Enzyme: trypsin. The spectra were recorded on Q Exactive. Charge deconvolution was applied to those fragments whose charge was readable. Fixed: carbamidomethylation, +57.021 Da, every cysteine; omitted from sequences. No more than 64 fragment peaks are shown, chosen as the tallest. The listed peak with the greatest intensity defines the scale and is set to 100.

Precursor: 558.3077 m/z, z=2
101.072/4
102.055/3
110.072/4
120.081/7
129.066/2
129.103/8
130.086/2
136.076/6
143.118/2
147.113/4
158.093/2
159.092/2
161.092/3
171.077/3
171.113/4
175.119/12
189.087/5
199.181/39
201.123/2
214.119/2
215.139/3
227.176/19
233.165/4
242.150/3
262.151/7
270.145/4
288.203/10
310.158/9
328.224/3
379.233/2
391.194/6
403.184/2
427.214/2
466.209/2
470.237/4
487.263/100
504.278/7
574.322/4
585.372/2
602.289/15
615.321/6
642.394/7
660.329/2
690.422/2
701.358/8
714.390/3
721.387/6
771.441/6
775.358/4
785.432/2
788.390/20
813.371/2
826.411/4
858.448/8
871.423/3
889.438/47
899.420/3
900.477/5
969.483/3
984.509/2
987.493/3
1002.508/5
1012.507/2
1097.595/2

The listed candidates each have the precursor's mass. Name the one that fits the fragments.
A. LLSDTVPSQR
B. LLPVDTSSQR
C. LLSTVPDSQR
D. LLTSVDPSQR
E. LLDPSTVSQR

Candidate D. Matched b and y fragment ions: 5 for A, 4 for B, 6 for C, 8 for D and 4 for E.

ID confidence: 99%
Marked peaks: {"imm Q": 101.072, "y1-17": 158.093, "internal-TS-28": 161.092, "internal-TS-18": 171.077, "y1": 175.119, "internal-TS": 189.087, "a2": 199.181, "internal-LT": 215.139, "b2": 227.176, "b3": 328.224, "internal-TSVD": 403.184, "y4-17": 470.237, "y4": 487.263, "y5": 602.289, "y6": 701.358, "y7": 788.390, "y8-18": 871.423, "y8": 889.438, "y9-18": 984.509}